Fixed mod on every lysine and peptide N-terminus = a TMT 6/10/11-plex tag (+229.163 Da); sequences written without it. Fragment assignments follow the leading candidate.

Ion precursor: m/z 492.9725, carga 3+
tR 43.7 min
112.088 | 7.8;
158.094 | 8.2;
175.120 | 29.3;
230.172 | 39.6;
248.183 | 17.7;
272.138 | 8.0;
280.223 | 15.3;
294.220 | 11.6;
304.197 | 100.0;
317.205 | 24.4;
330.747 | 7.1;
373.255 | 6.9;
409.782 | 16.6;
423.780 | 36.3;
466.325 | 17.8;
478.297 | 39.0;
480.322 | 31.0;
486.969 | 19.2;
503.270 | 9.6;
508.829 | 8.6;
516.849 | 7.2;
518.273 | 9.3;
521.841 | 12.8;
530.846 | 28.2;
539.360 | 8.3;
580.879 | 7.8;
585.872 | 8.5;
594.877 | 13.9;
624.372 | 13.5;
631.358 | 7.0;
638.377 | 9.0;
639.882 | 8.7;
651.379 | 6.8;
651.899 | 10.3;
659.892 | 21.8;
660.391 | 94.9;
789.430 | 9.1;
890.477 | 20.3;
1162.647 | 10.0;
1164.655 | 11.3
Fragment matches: 230.172 -> cleaved tag | 423.780 -> b4²⁺ | 480.322 -> b5²⁺ | 175.120 -> y1 | 530.846 -> b6²⁺ | 890.477 -> y8 | 486.969 -> p-H2O³⁺ | 594.877 -> b7²⁺ | 521.841 -> b6-H2O²⁺ | 294.220 -> b1²⁺ | 651.899 -> b8²⁺ | 518.273 -> y4 | 789.430 -> y7 | 585.872 -> b7-H2O²⁺ | 158.094 -> y1-NH3 | 272.138 -> y2-NH3 | 112.088 -> Imm-R-NH3 | 631.358 -> y5 | 373.255 -> b3²⁺
Best match: KTGTLTQNR (almost certain, 99%)
Monoisotopic mass: 1475.8826 Da | Mass error: +8.9 ppm | Intensity explained: 41% | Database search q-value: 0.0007 | Observed mass: 1475.896 Da | Specificity: one end was not made by the enzyme | Order taken from the database: none

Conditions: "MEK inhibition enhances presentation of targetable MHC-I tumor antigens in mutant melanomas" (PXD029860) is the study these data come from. Organism(s): Homo sapiens. Conditions of this sample: strain: SK-MEL-28; material: melanoma cells. Proteins were cut into peptides with trypsin. Note that the data were acquired on Orbitrap Exploris 480 with HCD fragmentation.